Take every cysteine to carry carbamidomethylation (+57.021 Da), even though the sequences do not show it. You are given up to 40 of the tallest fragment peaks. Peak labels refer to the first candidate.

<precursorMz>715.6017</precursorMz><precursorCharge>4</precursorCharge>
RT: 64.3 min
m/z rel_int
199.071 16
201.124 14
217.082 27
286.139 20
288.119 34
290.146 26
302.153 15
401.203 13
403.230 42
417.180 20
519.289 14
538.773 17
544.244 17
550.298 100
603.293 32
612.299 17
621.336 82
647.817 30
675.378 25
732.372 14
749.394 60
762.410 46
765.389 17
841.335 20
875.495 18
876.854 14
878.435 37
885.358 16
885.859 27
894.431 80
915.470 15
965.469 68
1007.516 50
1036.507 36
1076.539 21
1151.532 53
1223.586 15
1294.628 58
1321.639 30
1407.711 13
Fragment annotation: 550.30 [b5], 621.34 [y5], 894.43 [b8], 965.47 [y8], 749.39 [y6], 1294.63 [b12], 1151.53 [y10], 1007.52 [b9], 403.23 [y3], 878.44 [y7], 1036.51 [y9], 288.12 [internal SEA], 603.29 [b11-H2O++], 1321.64 [y12], 647.82 [b12++], 217.08 [internal SE], 290.15 [y2], 1076.54 [b10-H2O], 286.14 [internal GLD], 417.18 [internal MGLD], 765.39 [b7], 612.30 [b11++], 538.77 [b10-H2O++], 199.07 [internal SE-H2O], 1223.59 [b11], 302.15 [internal IMG], 201.12 [internal IS], 732.37 [y6-NH3], 1407.71 [b13], 401.20 [internal ISEA]
Leading candidate: AVEHINTEISEAIMGLDASEQAFLDR - very strong, 99%
Mods: none | Formula: C122H195N33O44S | Monoisotopic mass: 2858.3756 Da | Share of listed intensity explained: 83% | Cleavages seen: 16 of 25 | Protein: Enolase (eno, Q0KCE2) | Residues: 67-92

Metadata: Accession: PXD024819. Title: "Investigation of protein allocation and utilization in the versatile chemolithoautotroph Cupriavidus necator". Source species: Cupriavidus necator H16. Recorded for this sample: strain: H16 (DSM 428); genome: GCA_000009285.2; material: whole cells; setting: chemostat steady state; medium: minimal medium, ammonium limitation (fructose carbon source); dilution rate: 0.25 per hour. Digest: trypsin. Instrument: Q Exactive HF; fragmentation: HCD.